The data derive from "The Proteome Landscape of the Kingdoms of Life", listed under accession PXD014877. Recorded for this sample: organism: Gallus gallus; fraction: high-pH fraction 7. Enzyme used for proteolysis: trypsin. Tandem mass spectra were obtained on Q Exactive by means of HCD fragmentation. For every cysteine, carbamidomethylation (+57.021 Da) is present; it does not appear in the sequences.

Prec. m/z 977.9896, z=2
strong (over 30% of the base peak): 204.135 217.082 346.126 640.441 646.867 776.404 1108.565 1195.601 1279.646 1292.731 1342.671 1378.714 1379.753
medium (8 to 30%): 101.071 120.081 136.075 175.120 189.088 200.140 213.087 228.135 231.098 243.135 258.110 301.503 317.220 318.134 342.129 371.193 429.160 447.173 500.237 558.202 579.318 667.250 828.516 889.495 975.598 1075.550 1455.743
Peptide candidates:
* NLEGYVGFAN(deam)LPNQVYR [fairly confident]
Modified residues: deamidation on N10
Molecular formula: C89H131N23O27
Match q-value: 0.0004
Precursor neutral mass: 1953.965 Da
Order taken from the database: N1-L2, E3-Y5, G7-F8, A9-N10, P12-Y16
Peak identities: y1 175.120 | y6 776.404 | y7 889.495 | y9 1075.550 | y11 1279.646 | y12 1378.714 | b2 228.135 | a2 200.140 | immonium Q 101.071 | immonium F 120.081 | immonium Y 136.075